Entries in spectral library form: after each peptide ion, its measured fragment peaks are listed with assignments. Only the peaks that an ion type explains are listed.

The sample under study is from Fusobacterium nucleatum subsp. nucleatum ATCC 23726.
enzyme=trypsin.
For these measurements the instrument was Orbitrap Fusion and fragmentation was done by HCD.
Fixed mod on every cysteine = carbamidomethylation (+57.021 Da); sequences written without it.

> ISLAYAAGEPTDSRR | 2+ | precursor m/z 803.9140
136.076(24) immonium Y|173.129(17) a2|175.119(100) y1|201.124(53) b2|
235.108(18) internal-AY|272.161(46) internal-SLA|296.197(89) b3-H2O|314.208(34) b3|
385.245(37) b4|401.226(27) y3-NH3|418.253(87) y3|435.224(20) internal-SLAY|
611.795(23) y11++|647.314(23) y12++|703.856(23) y13++|713.370(20) y6-H2O|
714.356(45) y6-NH3|731.381(33) y6|747.373(32) y14++|794.909(38) precursor-H2O++|
900.420(35) y8-NH3|970.471(16) y9-H2O|971.459(35) y9-NH3|1041.510(18) y10-H2O|
1042.494(44) y10-NH3|1059.520(18) y10|1205.557(27) y11-NH3
Confidence in the match: confident, 98%

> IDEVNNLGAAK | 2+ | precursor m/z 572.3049
129.102(39) y1-H2O|130.087(14) y1-NH3|143.118(13) internal-LG-CO|147.113(40) y1|
171.113(22) internal-LG|201.124(73) a2|218.150(23) y2|229.094(19) internal-NN|
229.119(100) b2|245.077(36) internal-DE|271.177(72) y3-H2O|289.188(15) y3|
342.178(10) internal-NNL|344.146(10) internal-DEV|346.209(80) y4|358.162(28) b3|
459.294(36) y5|556.310(11) y6-NH3|670.354(12) y7-NH3|687.380(71) y7|
786.448(39) y8|915.490(28) y9|1030.517(46) y10
Confidence in the match: confident, 99%

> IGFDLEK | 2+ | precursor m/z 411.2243
120.081(46) immonium F|129.102(86) y1-H2O|130.086(35) y1-NH3|143.118(22) a2|
147.113(70) y1|171.113(21) b2|258.145(41) y2-H2O|276.156(26) y2|
320.125(100) internal-GFD|389.240(20) y3|504.267(15) y4|708.357(23) y6
Confidence in the match: confident, 99%

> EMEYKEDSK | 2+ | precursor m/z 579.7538
129.102(99) y1-H2O|130.086(21) y1-NH3|136.076(27) immonium Y|147.113(31) y1|
216.134(16) y2-H2O|233.096(49) a2|234.145(100) y2|243.080(20) b2-H2O|
261.091(18) b2|292.166(16) internal-YK|349.172(19) y3|372.123(15) b3-H2O|
373.171(16) internal-KED|390.134(9) b3|440.707(8) y7-H2O++|460.205(16) y4-H2O|
478.215(28) y4|536.235(15) internal-YKED|570.749(14) precursor-H2O++|606.310(30) y5|
751.358(8) y6-H2O|769.372(43) y6|880.405(13) y7-H2O|898.416(27) y7|
907.351(16) b7-H2O
Confidence in the match: confident, 99%

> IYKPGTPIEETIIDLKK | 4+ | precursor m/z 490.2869
249.160(39) a2|256.130(28) internal-PGT|275.208(45) y2|340.188(23) internal-PIE|
342.203(21) internal-IID|379.217(20) b7++|384.225(43) internal-KPGT|388.293(52) y3|
503.320(82) y4|616.405(100) y5|729.489(29) y6|830.537(26) y7|
1088.621(26) y9
Confidence in the match: confident, 99%

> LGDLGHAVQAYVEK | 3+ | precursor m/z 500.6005
129.102(31) y1-H2O|130.086(22) y1-NH3|136.076(100) immonium Y|143.118(15) a2|
147.113(40) y1|171.113(21) b2|258.145(34) a3|276.156(21) y2|
375.225(15) y3|522.779(13) y9++|836.455(14) y7|907.491(22) y8
Confidence in the match: confident, 99%